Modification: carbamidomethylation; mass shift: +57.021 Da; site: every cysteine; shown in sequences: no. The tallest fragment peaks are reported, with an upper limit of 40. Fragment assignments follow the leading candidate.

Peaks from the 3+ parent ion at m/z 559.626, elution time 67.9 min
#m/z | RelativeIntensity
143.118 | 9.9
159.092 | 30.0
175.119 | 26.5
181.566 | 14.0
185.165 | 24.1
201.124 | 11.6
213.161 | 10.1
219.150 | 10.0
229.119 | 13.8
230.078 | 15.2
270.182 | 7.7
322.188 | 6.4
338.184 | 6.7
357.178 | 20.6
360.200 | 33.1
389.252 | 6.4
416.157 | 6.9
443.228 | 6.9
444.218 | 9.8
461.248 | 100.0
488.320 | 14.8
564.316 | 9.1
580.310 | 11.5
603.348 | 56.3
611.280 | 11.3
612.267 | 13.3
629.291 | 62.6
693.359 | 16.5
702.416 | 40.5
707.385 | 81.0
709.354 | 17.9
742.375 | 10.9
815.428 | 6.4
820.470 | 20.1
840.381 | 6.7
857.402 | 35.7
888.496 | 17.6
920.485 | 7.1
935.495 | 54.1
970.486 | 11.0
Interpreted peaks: 143.118 = immonium K(ac); 175.119 = y1; 201.124 = internal VT; 229.119 = internal ID; 357.178 = b3; 360.200 = y3; 443.228 = internal K(ac)SNA; 444.218 = y4-NH3; 461.248 = y4; 611.280 = b6-H2O; 612.267 = b6-NH3; 629.291 = b6; 707.385 = y6; 742.375 = b7; 820.470 = y7; 840.381 = b8-NH3; 857.402 = b8; 935.495 = y8; 970.486 = b9
Potential peptides:
#1 ADK(ac)SNAIDLFVTGQR, 75%
#2 (ac)-ADKSNAIDLFVTGQR, 20%
From protein: Bifunctional purine biosynthesis protein ADE16 (ADE16, P54113); Protein positions: 484-498; Taxon: Saccharomyces cerevisiae

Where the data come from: Organism: Saccharomyces cerevisiae. Conditions of this sample: material: cells; medium: medium lacking leucine and uracil. enzyme=trypsin. Spectra from Orbitrap Eclipse, fragmentation method HCD.